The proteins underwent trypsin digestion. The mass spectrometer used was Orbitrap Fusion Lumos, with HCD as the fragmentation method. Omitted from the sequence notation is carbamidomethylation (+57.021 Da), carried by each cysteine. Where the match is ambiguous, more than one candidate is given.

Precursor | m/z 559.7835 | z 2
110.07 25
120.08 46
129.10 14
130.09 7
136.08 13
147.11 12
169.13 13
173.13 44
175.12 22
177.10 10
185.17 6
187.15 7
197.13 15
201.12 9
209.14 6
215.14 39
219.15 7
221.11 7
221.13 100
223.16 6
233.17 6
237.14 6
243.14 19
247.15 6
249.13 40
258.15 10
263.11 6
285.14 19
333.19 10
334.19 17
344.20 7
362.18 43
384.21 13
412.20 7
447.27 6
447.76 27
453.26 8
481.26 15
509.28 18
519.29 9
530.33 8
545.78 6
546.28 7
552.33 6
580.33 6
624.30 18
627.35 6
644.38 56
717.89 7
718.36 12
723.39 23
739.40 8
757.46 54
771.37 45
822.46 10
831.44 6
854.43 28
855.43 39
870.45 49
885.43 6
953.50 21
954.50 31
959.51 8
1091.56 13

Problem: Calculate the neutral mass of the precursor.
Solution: The expression (m/z − 1.00728) × 2 evaluates to 1117.552 Da.

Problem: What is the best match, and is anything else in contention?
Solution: TFVFDFSQK
Confidence: 99%

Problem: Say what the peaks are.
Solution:
imm(F): 120.08
y1-18: 129.10
y1-17: 130.09
y1: 147.11
a2: 221.13
b2: 249.13
y2-17: 258.15
y4: 509.28
y5: 624.30
y6: 771.37
y7: 870.45